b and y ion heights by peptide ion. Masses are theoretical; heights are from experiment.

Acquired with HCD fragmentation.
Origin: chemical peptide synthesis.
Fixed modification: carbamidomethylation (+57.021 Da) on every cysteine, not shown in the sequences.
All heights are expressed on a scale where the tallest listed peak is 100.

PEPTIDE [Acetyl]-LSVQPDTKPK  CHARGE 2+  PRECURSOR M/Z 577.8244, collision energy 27
243.134 = 17 [b2]
244.166 = 10 [y2]
342.202 = 22 [b3]
372.261 = 4 [y3]
456.761 = 7 [y8^2]
470.261 = 3 [b4]
473.308 = 8 [y4]
500.277 = 34 [y9^2]
685.388 = 100 [y6]
813.446 = 26 [y7]
912.515 = 4 [y8]
999.547 = 7 [y9]

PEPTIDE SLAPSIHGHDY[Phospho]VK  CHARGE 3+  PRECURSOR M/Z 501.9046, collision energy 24
147.113 = 2 [y1]
201.123 = 28 [b2]
272.160 = 7 [b3]
468.192 = 2 [y7^2]
489.211 = 2 [y3]
524.734 = 2 [y8^2]
568.250 = 8 [y9^2]
616.777 = 81 [y10^2]
652.295 = 100 [y11^2]
708.837 = 2 [y12^2]
798.318 = 3 [y6]
935.377 = 2 [y7]

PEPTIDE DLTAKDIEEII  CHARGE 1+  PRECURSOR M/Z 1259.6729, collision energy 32
229.118 = 19 [b2]
330.166 = 29 [b3]
401.203 = 15 [b4]
529.298 = 23 [b5]
644.325 = 100 [b6]
757.409 = 42 [b7]
859.477 = 9 [y7]
886.452 = 19 [b8]
930.514 = 3 [y8]
1015.494 = 24 [b9]
1031.562 = 3 [y9]
1128.578 = 14 [b10]
1144.646 = 2 [y10]

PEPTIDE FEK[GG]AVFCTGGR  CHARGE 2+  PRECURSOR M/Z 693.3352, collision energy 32
175.119 = 5 [y1]
232.140 = 2 [y2]
277.118 = 6 [b2]
289.162 = 8 [y3]
390.210 = 10 [y4]
519.256 = 21 [b3]
550.240 = 24 [y5]
555.280 = 16 [y9^2]
590.293 = 11 [b4]
689.362 = 6 [b5]
697.309 = 77 [y6]
796.377 = 69 [y7]
867.414 = 100 [y8]
1109.552 = 28 [y9]
1238.595 = 3 [y10]

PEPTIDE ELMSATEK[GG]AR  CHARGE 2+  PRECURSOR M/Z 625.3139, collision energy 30
175.119 = 7 [y1]
243.134 = 46 [b2]
246.156 = 8 [y2]
359.696 = 4 [y5^2]
374.174 = 6 [b3]
395.214 = 4 [y6^2]
438.730 = 7 [y7^2]
461.206 = 2 [b4]
488.294 = 13 [y3]
504.251 = 17 [y8^2]
560.793 = 1 [y9^2]
617.337 = 24 [y4]
718.384 = 63 [y5]
789.421 = 47 [y6]
876.453 = 100 [y7]
1007.494 = 53 [y8]

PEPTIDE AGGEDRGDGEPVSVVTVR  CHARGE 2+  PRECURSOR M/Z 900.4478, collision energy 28
175.119 = 38 [y1]
375.235 = 5 [y3]
474.303 = 10 [y4]
570.749 = 4 [b12^2]
573.372 = 4 [y5]
586.258 = 14 [b6]
614.265 = 5 [b13^2]
660.404 = 5 [y6]
685.873 = 100 [y13^2]
743.386 = 60 [y14^2]
758.306 = 95 [b8]
836.418 = 19 [y16^2]
856.525 = 67 [y8]
944.370 = 47 [b10]
1042.589 = 95 [y10]
1140.492 = 10 [b12]
1157.616 = 4 [y11]
1214.638 = 21 [y12]
1227.524 = 3 [b13]
1326.592 = 6 [b14]
1425.661 = 5 [b15]
1625.777 = 14 [b17]

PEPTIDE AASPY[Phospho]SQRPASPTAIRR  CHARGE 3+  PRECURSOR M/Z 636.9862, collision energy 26
143.081 = 23 [b2]
175.119 = 6 [y1]
230.114 = 17 [b3]
357.224 = 6 [y6^2]
400.741 = 4 [y7^2]
484.785 = 17 [y9^2]
562.836 = 6 [y10^2]
626.865 = 4 [y11^2]
670.381 = 8 [y12^2]
791.896 = 8 [y13^2]
840.422 = 100 [y14^2]
867.920 = 10 [b16^2]
883.939 = 65 [y15^2]
919.457 = 8 [y16^2]
941.388 = 8 [b8]

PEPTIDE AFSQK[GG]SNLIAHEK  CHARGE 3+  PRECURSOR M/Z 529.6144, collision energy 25
147.113 = 2 [y1]
219.113 = 16 [b2]
276.155 = 3 [y2]
299.171 = 2 [y5^2]
306.145 = 2 [b3]
355.713 = 2 [y6^2]
412.735 = 1 [y7^2]
413.214 = 5 [y3]
439.212 = 2 [b7^2]
456.251 = 3 [y8^2]
484.251 = 23 [y4]
495.754 = 3 [b8^2]
577.320 = 10 [y9^2]
597.336 = 21 [y5]
641.349 = 6 [y10^2]
656.344 = 3 [b11^2]
676.341 = 15 [b5]
684.865 = 100 [y11^2]
710.420 = 6 [y6]
758.399 = 10 [y12^2]
763.373 = 1 [b6]
824.462 = 3 [y7]
877.416 = 4 [b7]
911.495 = 4 [y8]
990.500 = 4 [b8]
1153.632 = 2 [y9]

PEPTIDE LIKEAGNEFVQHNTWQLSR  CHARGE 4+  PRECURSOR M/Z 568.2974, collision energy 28
175.119 = 14 [y1]
227.175 = 17 [b2]
242.660 = 3 [b4^2]
252.150 = 38 [y4^2]
262.151 = 14 [y2]
306.689 = 2 [b6^2]
345.190 = 3 [y5^2]
355.270 = 2 [b3]
363.711 = 2 [b7^2]
375.235 = 46 [y3]
428.232 = 13 [b8^2]
484.313 = 3 [b4]
501.766 = 2 [b9^2]
503.294 = 100 [y4]
521.265 = 27 [y8^2]
527.939 = 2 [b14^3]
555.350 = 20 [b5]
585.294 = 13 [y9^2]
589.965 = 3 [b15^3]
612.372 = 7 [b6]
615.330 = 34 [b11^2]
634.828 = 62 [y10^2]
670.346 = 32 [b17^3]
682.005 = 50 [y17^3]
683.859 = 21 [b12^2]
689.373 = 17 [y5]
708.363 = 72 [y11^2]
719.699 = 18 [y18^3]
726.414 = 9 [b7]
740.881 = 42 [b13^2]
772.884 = 20 [y12^2]
790.421 = 43 [y6]
791.405 = 34 [b14^2]
829.905 = 10 [y13^2]
855.457 = 41 [b8]
858.416 = 7 [y14^2]
884.444 = 23 [b15^2]
893.935 = 10 [y15^2]
904.464 = 26 [y7]
958.456 = 13 [y16^2]
1041.522 = 18 [y8]

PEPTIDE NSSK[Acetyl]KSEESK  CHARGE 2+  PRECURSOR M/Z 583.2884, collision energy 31
147.113 = 71 [y1]
202.082 = 40 [b2]
234.145 = 91 [y2]
363.187 = 19 [y3]
439.235 = 15 [y7^2]
459.220 = 11 [b4]
482.751 = 72 [y8^2]
492.230 = 13 [y4]
526.267 = 100 [y9^2]
579.262 = 75 [y5]
587.315 = 4 [b5]
674.347 = 11 [b6]
707.357 = 58 [y6]
803.389 = 14 [b7]
877.463 = 37 [y7]
932.432 = 40 [b8]
964.495 = 62 [y8]
1051.527 = 8 [y9]

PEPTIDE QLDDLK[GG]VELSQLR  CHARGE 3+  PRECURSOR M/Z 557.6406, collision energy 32
175.119 = 14 [y1]
242.150 = 6 [b2]
252.150 = 3 [y4^2]
288.203 = 9 [y2]
308.692 = 2 [y5^2]
357.177 = 1 [b3]
414.217 = 3 [b6^2]
416.262 = 19 [y3]
503.294 = 89 [y4]
543.817 = 11 [y8^2]
585.288 = 14 [b5]
600.359 = 3 [y9^2]
616.378 = 92 [y5]
715.386 = 4 [y11^2]
745.420 = 100 [y6]
827.426 = 5 [b6]
844.489 = 63 [y7]
926.494 = 2 [b7]
1086.627 = 4 [y8]

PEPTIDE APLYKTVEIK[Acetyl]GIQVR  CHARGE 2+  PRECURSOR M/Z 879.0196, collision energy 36
169.097 = 36 [b2]
175.119 = 14 [y1]
274.187 = 3 [y2]
282.181 = 38 [b3]
402.246 = 3 [y3]
445.245 = 10 [b4]
515.330 = 3 [y4]
572.352 = 21 [y5]
573.340 = 4 [b5]
742.457 = 17 [y6]
855.541 = 22 [y7]
984.584 = 46 [y8]
1083.652 = 43 [y9]
1184.700 = 100 [y10]
1185.688 = 21 [b10]
1312.795 = 42 [y11]
1475.858 = 23 [y12]
1588.942 = 12 [y13]